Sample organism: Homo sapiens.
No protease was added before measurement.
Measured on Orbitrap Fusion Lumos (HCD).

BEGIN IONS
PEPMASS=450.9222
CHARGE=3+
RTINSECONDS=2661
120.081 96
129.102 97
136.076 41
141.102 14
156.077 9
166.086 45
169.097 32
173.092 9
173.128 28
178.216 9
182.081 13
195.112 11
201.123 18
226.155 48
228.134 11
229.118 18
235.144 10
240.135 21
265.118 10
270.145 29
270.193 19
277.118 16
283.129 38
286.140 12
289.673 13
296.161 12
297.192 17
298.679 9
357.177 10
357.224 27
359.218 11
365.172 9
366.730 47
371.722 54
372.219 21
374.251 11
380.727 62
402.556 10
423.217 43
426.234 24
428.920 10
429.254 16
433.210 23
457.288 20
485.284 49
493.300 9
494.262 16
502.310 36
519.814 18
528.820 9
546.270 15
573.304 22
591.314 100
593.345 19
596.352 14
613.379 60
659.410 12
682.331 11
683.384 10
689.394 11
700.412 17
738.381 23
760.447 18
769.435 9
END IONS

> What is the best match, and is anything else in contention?
RLSQKFPKAEF - 0.99

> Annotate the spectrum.
166.086	y1
494.262	y4
591.314	y5
296.161	y5++
738.381	y6
270.193	b2
357.224	b3
485.284	b4
613.379	b5
760.447	b6
380.727	b6++
429.254	b7++
493.300	b8++
528.820	b9++
593.345	b10++
277.118	y2-H2O
573.304	y5-H2O
596.352	b5-NH3
298.679	b5-NH3++
371.722	b6-H2O++
519.814	b9-H2O++
457.288	a4
173.128	internal LS-CO
201.123	internal LS
226.155	internal PK
297.192	internal PKA
426.234	internal PKAE
120.081	imm(F)

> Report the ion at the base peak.
mz=591.314; ion=y5; description=the last 5 residues (PKAEF), charge 1+

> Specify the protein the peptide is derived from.
Albumin (ALB, P02769, Bos taurus), residues 241 to 251.

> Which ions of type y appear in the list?
y1, y4, y5 and y6.